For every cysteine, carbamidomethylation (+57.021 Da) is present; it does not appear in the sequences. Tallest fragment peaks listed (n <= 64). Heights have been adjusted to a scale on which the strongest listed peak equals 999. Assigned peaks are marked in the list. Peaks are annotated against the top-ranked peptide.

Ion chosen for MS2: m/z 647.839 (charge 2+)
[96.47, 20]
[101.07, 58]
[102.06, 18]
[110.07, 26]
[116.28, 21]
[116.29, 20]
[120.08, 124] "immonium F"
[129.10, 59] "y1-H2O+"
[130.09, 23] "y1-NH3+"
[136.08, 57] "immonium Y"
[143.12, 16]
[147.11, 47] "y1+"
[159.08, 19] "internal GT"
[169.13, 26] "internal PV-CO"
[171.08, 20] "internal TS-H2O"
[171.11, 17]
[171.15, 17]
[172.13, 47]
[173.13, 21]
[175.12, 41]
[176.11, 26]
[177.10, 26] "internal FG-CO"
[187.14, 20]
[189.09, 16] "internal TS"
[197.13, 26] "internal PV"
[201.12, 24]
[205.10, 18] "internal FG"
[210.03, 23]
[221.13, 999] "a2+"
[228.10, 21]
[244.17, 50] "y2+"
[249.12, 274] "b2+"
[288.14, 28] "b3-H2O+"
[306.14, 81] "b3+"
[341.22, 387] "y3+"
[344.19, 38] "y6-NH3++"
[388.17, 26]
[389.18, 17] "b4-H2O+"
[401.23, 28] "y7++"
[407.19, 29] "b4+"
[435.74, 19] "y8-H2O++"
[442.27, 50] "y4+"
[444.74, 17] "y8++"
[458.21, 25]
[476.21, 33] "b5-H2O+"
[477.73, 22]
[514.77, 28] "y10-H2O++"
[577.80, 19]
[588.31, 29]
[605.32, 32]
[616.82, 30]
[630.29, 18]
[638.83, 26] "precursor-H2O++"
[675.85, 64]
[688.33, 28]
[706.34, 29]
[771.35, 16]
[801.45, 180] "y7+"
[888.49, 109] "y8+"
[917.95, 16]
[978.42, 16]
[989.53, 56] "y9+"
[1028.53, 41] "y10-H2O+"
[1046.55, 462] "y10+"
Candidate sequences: {"TFGTSPVYTPPK": "secure, 99%"}
Mods: none; Molecular formula: C61H91N13O18; Calculated mass: 1293.6605 Da; Matched intensity: 81%; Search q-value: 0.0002; Measured neutral mass: 1293.663 Da

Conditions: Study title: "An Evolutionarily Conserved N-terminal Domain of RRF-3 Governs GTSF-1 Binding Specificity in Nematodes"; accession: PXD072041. Organisms in this study: Caenorhabditis briggsae and Pristionchus pacificus. The sample: material: whole animals (gravid adults); genotype: wild type; treatment: IgG control (rabbit IgG); time: adult; extract: immunoprecipitation. The proteins had been digested by trypsin. Fragment spectra were generated by HCD and measured on Q Exactive Plus.